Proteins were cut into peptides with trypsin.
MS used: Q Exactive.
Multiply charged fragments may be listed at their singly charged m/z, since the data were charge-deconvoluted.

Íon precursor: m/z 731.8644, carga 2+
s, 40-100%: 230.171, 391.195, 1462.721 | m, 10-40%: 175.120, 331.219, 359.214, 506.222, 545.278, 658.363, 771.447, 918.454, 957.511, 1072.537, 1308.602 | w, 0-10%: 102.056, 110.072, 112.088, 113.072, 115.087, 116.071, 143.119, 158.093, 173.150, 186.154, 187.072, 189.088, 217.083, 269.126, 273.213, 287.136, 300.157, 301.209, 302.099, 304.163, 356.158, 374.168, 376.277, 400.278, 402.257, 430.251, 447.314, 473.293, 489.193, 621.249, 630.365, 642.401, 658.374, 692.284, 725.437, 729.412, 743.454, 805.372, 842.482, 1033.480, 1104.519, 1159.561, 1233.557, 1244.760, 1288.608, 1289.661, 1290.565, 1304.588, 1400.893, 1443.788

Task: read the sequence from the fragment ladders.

For precursor m/z 731.8644 and charge 2+: neutral mass 1461.714 Da.

Beginning at water plus a proton (19.018), read the y ions from the C-terminus:
y1 175.120: +156.102 = R
y2 304.163: +129.043 = E
y3 391.195: +87.032 = S
y4 506.222: +115.027 = D
y5 621.249: +115.027 = D
y6 692.284: +71.035 = A
y7 805.372: +113.088 = L/I
y8 918.454: +113.082 = L/I
y9 1033.480: +115.026 = D
y10 1104.519: +71.039 = A
Spacing between the final y ion and MH+: 358.20 = E with the terminal +229.16

From a start of one proton (1.007), the b ions read from the N-terminal end:
b1 359.214: +358.207 = E with the terminal +229.16
b2 430.251: +71.037 = A
b3 545.278: +115.027 = D
b4 658.363: +113.085 = L/I
b5 771.447: +113.084 = L/I
b6 842.482: +71.035 = A
b7 957.511: +115.029 = D
b8 1072.537: +115.026 = D
b9 1159.561: +87.024 = S
b10 1288.608: +129.047 = E
(MH+ - H2O) less the final b ion: 156.10 = R

Matched to [TMT6plex]-EADLLADDSER, 1461.715 Da calc. The mass differences alone cannot distinguish L from I.

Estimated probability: 99%
What each peak is: imm. E 102.056, imm. R-NH3 112.088, y1-NH3 158.093, y1 175.120, int. AD 187.072, int. SE-CO 189.088, int. SE 217.083, cleaved tag 230.171, y2-NH3 287.136, int. ADL 300.157, int. ADD 302.099, y2 304.163, a1 331.219, b1 359.214, y3-NH3 374.168, y3 391.195, a2 402.257, b2 430.251, y4-NH3 489.193, y4 506.222, b3 545.278, y5 621.249, a4 630.365, b4 658.363, y6 692.284, a5 743.454, b5 771.447, y7 805.372, b6 842.482, y8 918.454, b7 957.511, y9 1033.480, b8 1072.537, y10 1104.519, b9 1159.561, b10 1288.608, precursor 1462.721